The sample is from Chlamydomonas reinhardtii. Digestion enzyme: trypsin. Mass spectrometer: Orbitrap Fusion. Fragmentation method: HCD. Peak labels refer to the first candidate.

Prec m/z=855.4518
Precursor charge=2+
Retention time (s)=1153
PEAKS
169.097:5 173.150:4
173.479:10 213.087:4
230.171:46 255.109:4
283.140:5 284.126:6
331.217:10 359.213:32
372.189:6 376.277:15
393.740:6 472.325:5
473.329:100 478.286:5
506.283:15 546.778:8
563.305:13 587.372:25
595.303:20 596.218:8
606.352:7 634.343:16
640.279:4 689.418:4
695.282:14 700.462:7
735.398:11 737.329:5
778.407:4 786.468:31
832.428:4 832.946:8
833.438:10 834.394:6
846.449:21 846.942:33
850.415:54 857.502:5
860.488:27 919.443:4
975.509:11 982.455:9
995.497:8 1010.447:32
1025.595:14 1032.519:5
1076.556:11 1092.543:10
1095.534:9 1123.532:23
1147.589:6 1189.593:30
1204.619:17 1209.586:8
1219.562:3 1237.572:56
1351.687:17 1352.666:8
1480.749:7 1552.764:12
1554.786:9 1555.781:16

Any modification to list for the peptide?
Yes, report a TMT 6/10/11-plex tag on the N-terminus, carbamidomethylation on C7 and a TMT 6/10/11-plex tag on K11.

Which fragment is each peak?
  376.277 y1 +K(+229.16)
  473.329 y2 +P
  587.372 y3 +N
  700.462 y4 +I
  860.488 y5 +C(+57.02)
  975.509 y6 +D
  1076.556 y7 +T
  1147.589 y8 +A
  1204.619 y9 +G
  1351.687 y10 +F
  359.213 b1 +(+229.16)-E
  506.283 b2 +F
  563.305 b3 +G
  634.343 b4 +A
  735.398 b5 +T
  850.415 b6 +D
  1010.447 b7 +C(+57.02)
  1123.532 b8 +I
  1237.572 b9 +N
  1219.562 b9-H2O
  331.217 a1
  478.286 a2
  982.455 a7
  1095.534 a8
  1209.586 a9
  846.449 precursor-H2O^2
  846.942 precursor-NH3^2
  230.171 whole tag

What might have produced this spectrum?
(+229.16)-EFGATDC(+57.02)INPK(+229.16) - high

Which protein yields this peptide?
S-(hydroxymethyl)glutathione dehydrogenase (CHLRE_12g543350v5, A0A2K3D6Q9), residues 242 to 252; the same sequence is also encoded elsewhere (other genes: 1).